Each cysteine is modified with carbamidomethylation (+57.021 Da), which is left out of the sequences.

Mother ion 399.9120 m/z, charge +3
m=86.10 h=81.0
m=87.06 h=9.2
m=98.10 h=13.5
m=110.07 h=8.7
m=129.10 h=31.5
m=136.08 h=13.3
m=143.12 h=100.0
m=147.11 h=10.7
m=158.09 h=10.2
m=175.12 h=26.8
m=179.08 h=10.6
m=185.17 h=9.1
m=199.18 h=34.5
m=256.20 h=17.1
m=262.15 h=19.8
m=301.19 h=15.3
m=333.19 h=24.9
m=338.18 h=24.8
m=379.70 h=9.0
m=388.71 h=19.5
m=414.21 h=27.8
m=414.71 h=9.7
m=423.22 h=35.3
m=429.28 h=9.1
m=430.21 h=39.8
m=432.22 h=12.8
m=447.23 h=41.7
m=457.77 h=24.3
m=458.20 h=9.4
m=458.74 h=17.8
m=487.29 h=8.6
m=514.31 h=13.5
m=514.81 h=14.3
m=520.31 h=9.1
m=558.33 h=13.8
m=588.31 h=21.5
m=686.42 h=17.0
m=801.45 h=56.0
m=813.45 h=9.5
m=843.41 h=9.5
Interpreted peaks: 147.11 y1, 558.33 y5, 686.42 y6, 457.77 y8^2, 514.31 y9^2, 129.10 y1-18, 143.12 a1, 256.20 a2, 86.10 imm. L/I, 87.06 imm. N, 514.81 y9^2 13C
Peptide: (ac)-KIEVKPLNSK
Confidence: 99%
Modified residues: acetylation on the N-terminus; Molecular formula: C54H96N14O16; Monoisotopic mass: 1196.7129 Da; Explained intensity: 37%; Neutral mass: 1196.714 Da; Order not shown by the fragments: E3-V4, P6-S9

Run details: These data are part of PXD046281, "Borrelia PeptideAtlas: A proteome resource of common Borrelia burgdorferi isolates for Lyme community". Sample species: Borreliella burgdorferi. Sample details: run type: fraction series; strain: B31-5A4; extract: total proteome, high pH reversed-phase fractionation; fraction: fraction 3.